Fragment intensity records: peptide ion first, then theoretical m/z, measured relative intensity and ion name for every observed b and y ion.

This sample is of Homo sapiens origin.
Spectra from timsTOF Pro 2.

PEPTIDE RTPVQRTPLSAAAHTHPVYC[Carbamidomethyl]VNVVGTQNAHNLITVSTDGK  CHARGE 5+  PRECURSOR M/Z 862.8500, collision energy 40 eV
[420.21, 0.88] <y4>
[592.82, 0.64] <y11^2+>
[707.36, 0.39] <y7>
[738.44, 0.65] <b6>
[743.92, 0.64] <b14^2+>
[749.39, 0.50] <y14^2+>
[828.42, 1.00] <y16^2+>
[862.97, 0.49] <b16^2+>
[877.96, 0.64] <y17^2+>
[933.53, 0.53] <y9>
[984.51, 0.64] <y19^2+>
[1047.57, 0.26] <y10>
[1114.06, 0.62] <y21^2+>
[1122.58, 0.30] <b20^2+>
[1195.59, 0.59] <y22^2+>
[1255.66, 0.53] <y12>
[1293.65, 0.44] <y24^2+>

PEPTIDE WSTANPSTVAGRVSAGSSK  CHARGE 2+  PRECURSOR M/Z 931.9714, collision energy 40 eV
[449.24, 0.68] <y5>
[536.27, 0.25] <y6>
[560.25, 0.21] <b5>
[657.30, 0.64] <b6>
[919.50, 0.66] <y10>
[1018.56, 0.67] <y11>
[1303.70, 1.00] <y14>
[1417.74, 0.11] <y15>

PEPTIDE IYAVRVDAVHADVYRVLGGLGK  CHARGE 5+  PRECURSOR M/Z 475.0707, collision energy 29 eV
[531.33, 1.00] <y10^2+>
[588.84, 0.81] <y11^2+>
[624.36, 0.97] <y12^2+>
[692.89, 0.77] <y13^2+>
[705.38, 0.84] <b13^2+>
[817.46, 0.61] <b7>
[987.56, 0.63] <b9>
[1247.71, 0.45] <y12>

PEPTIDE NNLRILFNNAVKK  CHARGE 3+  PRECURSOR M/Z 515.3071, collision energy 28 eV
[229.09, 0.50] <b2>
[275.21, 0.87] <y2>
[280.18, 0.80] <y5^2+>
[337.20, 0.56] <y6^2+>
[342.18, 0.49] <b3>
[362.73, 0.70] <b6^2+>
[374.28, 0.56] <y3>
[436.26, 0.82] <b7^2+>
[445.31, 0.70] <y4>
[498.28, 0.58] <b4>
[550.30, 0.38] <b9^2+>
[559.36, 0.46] <y5>
[601.87, 0.67] <y10^2+>
[611.36, 0.81] <b5>
[658.41, 0.82] <y11^2+>
[673.40, 0.83] <y6>
[715.44, 1.00] <y12^2+>
[724.45, 0.42] <b6>
[820.47, 0.97] <y7>
[871.51, 0.37] <b7>
[933.55, 0.38] <y8>
[985.56, 0.48] <b8>
[1046.64, 0.41] <y9>
[1269.71, 0.42] <b11>

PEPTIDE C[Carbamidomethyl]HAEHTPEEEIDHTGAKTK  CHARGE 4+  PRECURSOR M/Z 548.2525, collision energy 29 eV
[248.16, 0.37] <y2>
[298.10, 0.32] <b2>
[318.12, 0.28] <b5^2+>
[368.65, 0.37] <b6^2+>
[498.18, 0.14] <b4>
[504.31, 0.49] <y5>
[546.21, 0.26] <b9^2+>
[550.29, 0.07] <y10^2+>
[605.36, 0.25] <y6>
[610.74, 0.35] <b10^2+>
[614.81, 0.19] <y11^2+>
[635.24, 0.44] <b5>
[667.28, 0.11] <b11^2+>
[679.33, 0.18] <y12^2+>
[727.86, 1.00] <y13^2+>
[736.28, 0.19] <b6>
[742.42, 0.32] <y7>
[778.38, 0.24] <y14^2+>
[843.84, 0.34] <b14^2+>
[857.45, 0.19] <y8>
[1099.57, 0.21] <y10>
[1357.66, 0.08] <y12>

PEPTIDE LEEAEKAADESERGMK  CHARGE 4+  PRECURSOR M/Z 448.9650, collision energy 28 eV
[243.13, 0.52] <b2>
[335.17, 0.27] <y3>
[354.18, 0.39] <y6^2+>
[372.18, 0.32] <b3>
[418.70, 0.61] <y7^2+>
[443.21, 0.26] <b4>
[476.21, 0.45] <y8^2+>
[491.28, 0.41] <y4>
[511.73, 0.46] <y9^2+>
[547.25, 0.32] <y10^2+>
[611.30, 0.89] <y11^2+>
[620.32, 0.72] <y5>
[675.82, 0.47] <y12^2+>
[700.35, 0.25] <b6>
[707.35, 0.76] <y6>
[711.34, 1.00] <y13^2+>
[758.35, 0.24] <b14^2+>
[775.86, 0.46] <y14^2+>
[836.39, 0.69] <y7>
[951.42, 0.82] <y8>
[1022.46, 0.10] <y9>
[1093.49, 0.84] <y10>
[1221.59, 0.34] <y11>